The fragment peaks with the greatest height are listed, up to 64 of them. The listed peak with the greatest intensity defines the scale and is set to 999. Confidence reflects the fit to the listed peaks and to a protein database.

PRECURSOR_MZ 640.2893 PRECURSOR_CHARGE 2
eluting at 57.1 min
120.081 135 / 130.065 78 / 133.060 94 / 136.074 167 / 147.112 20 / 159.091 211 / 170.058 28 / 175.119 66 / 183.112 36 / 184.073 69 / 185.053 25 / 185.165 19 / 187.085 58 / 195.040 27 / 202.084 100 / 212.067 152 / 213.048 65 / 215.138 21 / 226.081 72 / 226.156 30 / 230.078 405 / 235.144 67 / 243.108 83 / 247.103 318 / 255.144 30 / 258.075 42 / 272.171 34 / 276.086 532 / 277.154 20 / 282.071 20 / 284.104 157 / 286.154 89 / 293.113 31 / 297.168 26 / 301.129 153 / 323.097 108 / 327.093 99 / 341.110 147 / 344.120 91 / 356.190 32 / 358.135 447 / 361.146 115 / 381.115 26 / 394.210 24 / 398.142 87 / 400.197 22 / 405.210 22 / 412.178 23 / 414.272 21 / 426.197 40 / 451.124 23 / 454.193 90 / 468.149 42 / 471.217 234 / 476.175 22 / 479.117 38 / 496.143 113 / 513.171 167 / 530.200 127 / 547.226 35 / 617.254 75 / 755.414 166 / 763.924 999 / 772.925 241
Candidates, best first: {"DNQLYVWNNN": "high"}
Mods: none
Calculated mass: 1278.5629 Da
Precursor error: +0.9 ppm
Share of listed intensity explained: 46%
Bonds covered: 7 of 9
Source protein: Adhesion G protein-coupled receptor L2 (ADGRL2, O95490)
Residues: 374-383
Taxon: Homo sapiens
Neutral mass: 1278.564 Da
Peptide ends: one end was not made by the enzyme
Matched peaks:
120.081 135 "n/a" / 130.065 78 "n/a" / 133.060 94 "y_1" / 136.074 167 "imm Y" / 147.112 20 "n/a" / 159.091 211 "imm W" / 170.058 28 "n/a" / 175.119 66 "n/a" / 183.112 36 "n/a" / 184.073 69 "n/a" / 185.053 25 "n/a" / 185.165 19 "n/a" / 187.085 58 "n/a" / 195.040 27 "n/a" / 202.084 100 "a_2" / 212.067 152 "b_2-H2O" / 213.048 65 "b_2-NH3" / 215.138 21 "n/a" / 226.081 72 "n/a" / 226.156 30 "n/a" / 230.078 405 "b_2" / 235.144 67 "n/a" / 243.108 83 "internal NQ" / 247.103 318 "y_2" / 255.144 30 "n/a" / 258.075 42 "n/a" / 272.171 34 "n/a" / 276.086 532 "n/a" / 277.154 20 "internal LY" / 282.071 20 "n/a" / 284.104 157 "n/a" / 286.154 89 "internal VW" / 293.113 31 "n/a" / 297.168 26 "n/a" / 301.129 153 "internal WN" / 323.097 108 "n/a" / 327.093 99 "n/a" / 341.110 147 "b_3-NH3" / 344.120 91 "y_3-NH3" / 356.190 32 "internal NQL" / 358.135 447 "b_3" / 361.146 115 "y_3" / 381.115 26 "n/a" / 394.210 24 "n/a" / 398.142 87 "n/a" / 400.197 22 "internal VWN" / 405.210 22 "internal QLY" / 412.178 23 "n/a" / 414.272 21 "n/a" / 426.197 40 "n/a" / 451.124 23 "n/a" / 454.193 90 "b_4-NH3" / 468.149 42 "n/a" / 471.217 234 "b_4" / 476.175 22 "n/a" / 479.117 38 "n/a" / 496.143 113 "n/a" / 513.171 167 "n/a" / 530.200 127 "y_4-NH3" / 547.226 35 "y_4" / 617.254 75 "b_5-NH3" / 755.414 166 "n/a" / 763.924 999 "n/a" / 772.925 241 "n/a"

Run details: The origin of the sample is Homo sapiens. The protease here was trypsin. Analysis was carried out on Q Exactive Plus.